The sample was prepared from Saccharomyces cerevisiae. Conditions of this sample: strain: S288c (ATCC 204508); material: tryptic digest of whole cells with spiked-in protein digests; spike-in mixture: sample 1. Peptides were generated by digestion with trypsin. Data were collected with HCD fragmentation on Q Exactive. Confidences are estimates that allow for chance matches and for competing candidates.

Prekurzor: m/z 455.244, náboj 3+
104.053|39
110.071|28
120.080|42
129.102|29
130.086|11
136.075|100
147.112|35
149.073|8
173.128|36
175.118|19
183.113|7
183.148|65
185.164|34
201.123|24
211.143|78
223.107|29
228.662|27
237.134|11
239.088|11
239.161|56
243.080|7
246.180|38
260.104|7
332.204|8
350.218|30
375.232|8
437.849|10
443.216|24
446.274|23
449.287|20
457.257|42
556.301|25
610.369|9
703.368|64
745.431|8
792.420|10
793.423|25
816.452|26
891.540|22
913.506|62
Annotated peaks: y1 175.12; y3 443.22; y4 556.30; y5 703.37; y6 816.45; y7 913.51; y7^2 457.26; b2 201.12; b2-H2O 183.11; a2 173.13; PL-CO internal 183.15; PL internal 211.14; imm. M 104.05; imm. H 110.07; imm. F 120.08; imm. Y 136.08
ID: LSSYPLFLHMR - 99%
PTMs: none; Bonds covered: 7 of 10; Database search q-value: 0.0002; From protein: Deoxyribonuclease Tat-D (YBL055C, P34220); Residues: 218-228; Protein's organism: Saccharomyces cerevisiae; Observed mass: 1362.710 Da; Order not fixed by the main ion series: L1-S2, S3-Y4, H9-M10